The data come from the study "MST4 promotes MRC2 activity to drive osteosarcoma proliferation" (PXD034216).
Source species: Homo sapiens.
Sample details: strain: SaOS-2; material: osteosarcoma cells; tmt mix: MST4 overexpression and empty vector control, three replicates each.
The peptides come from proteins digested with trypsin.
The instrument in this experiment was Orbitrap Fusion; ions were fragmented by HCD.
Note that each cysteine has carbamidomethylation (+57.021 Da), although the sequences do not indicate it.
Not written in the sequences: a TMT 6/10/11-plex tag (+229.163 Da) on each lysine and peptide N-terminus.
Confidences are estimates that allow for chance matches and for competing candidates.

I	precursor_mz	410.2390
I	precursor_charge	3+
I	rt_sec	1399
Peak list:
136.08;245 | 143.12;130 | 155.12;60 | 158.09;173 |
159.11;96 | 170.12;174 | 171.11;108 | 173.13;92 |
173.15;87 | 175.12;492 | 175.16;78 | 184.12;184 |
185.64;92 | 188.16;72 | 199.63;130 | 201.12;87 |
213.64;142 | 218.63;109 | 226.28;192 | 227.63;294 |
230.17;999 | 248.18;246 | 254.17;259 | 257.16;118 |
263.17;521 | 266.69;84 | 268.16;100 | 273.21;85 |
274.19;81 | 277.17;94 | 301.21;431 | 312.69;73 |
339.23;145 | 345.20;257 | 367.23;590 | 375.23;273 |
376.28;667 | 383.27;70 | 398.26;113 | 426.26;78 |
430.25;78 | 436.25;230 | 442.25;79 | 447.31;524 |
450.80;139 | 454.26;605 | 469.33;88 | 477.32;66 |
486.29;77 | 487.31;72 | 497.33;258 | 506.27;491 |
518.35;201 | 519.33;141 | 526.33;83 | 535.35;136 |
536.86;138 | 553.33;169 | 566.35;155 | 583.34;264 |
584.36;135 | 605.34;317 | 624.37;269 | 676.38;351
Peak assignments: 175.12 y1 +R, 274.19 y2 +V, 375.23 y3 +T, 506.27 y4 +M, 605.34 y5 +V, 676.38 y6 +A, 367.23 b1 +H, 184.12 b1²⁺, 454.26 b2 +S, 227.63 b2²⁺, 553.33 b3 +V, 277.17 b3²⁺, 624.37 b4 +A, 312.69 b4²⁺, 158.09 y1-NH3, 257.16 y2-NH3, 436.25 b2-H2O, 218.63 b2-H2O²⁺, 268.16 b3-H2O²⁺, 339.23 a1, 426.26 a2, 230.17 cleaved tag
Candidates, best first:
1. HSVAVMTVR	99%
Formula: C50[13C]4H94N15[15N]O14S
Calculated monoisotopic mass: 1227.6961 Da
Error: -0.7 ppm
Explained intensity: 47%
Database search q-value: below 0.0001
From protein: Serine/threonine-protein kinase RIO1 (RIOK1, Q9BRS2)
Observed mass: 1227.695 Da
Order not shown by the fragments: none